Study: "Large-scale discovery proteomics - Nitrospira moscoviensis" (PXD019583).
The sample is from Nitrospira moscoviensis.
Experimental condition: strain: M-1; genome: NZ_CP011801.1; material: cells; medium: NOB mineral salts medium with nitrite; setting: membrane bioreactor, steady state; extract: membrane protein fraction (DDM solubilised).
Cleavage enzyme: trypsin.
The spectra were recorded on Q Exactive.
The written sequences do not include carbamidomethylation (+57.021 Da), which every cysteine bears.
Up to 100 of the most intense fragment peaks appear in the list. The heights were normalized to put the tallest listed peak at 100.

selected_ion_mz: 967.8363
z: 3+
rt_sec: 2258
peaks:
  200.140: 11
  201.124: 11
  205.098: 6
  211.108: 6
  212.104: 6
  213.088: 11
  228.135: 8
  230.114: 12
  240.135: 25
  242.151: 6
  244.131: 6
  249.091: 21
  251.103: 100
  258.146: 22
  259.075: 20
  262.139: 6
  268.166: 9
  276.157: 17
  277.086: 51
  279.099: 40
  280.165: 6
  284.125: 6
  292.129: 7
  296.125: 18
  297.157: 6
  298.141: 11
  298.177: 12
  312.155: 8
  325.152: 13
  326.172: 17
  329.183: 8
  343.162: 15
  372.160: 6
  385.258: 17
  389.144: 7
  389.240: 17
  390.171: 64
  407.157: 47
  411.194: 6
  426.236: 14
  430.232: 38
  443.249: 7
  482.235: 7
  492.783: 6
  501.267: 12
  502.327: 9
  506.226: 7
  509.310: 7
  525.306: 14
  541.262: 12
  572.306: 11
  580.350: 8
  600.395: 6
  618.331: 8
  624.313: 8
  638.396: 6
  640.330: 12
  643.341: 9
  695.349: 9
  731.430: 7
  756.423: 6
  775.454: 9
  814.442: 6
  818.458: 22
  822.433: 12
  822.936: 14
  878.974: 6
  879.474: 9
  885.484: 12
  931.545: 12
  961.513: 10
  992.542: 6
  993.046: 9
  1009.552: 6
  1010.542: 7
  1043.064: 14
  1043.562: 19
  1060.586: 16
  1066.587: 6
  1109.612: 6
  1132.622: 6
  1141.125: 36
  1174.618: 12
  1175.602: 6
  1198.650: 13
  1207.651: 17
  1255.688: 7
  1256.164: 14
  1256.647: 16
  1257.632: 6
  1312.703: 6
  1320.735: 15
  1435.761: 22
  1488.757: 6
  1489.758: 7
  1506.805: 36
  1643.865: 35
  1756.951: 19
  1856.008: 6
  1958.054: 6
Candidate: DYQVDPVTGAVLHADLFEISMSKPIR
P(correct): 0.99
Elemental formula: C130H205N33O40S; Calculated monoisotopic mass: 2900.4742 Da; Precursor mass error: +4.4 ppm; Share of listed intensity explained: 51%; Bond coverage: 18 of 25; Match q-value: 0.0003; Species: Nitrospira moscoviensis
Assigned peaks: 212.104 (internal TGA-H2O) | 228.135 (internal GAV) | 230.114 (internal TGA) | 240.135 (internal VTG-H2O) | 251.103 (a2) | 258.146 (internal VTG) | 279.099 (b2) | 280.165 (internal PVT-H2O) | 298.177 (internal PVT) | 312.155 (internal VDP) | 329.183 (internal VTGA) | 343.162 (internal QVD) | 385.258 (y3) | 389.144 (b3-H2O) | 407.157 (b3) | 426.236 (internal PVTGA) | 506.226 (b4) | 525.306 (internal PVTGAV) | 731.430 (y6) | 818.458 (y7) | 822.433 (y14(2+)) | 822.936 (y14(2+) isotope) | 878.974 (y15(2+)) | 879.474 (y15(2+) isotope) | 931.545 (y8) | 992.542 (y18(2+)) | 993.046 (y18(2+) isotope) | 1043.064 (y19(2+)) | 1043.562 (y9-NH3) | 1060.586 (y9) | 1132.622 (y21-NH3(2+)) | 1141.125 (y21(2+)) | 1198.650 (y22(2+)) | 1207.651 (y10) | 1320.735 (y11) | 1435.761 (y12) | 1506.805 (y13) | 1643.865 (y14) | 1756.951 (y15) | 1856.008 (y16)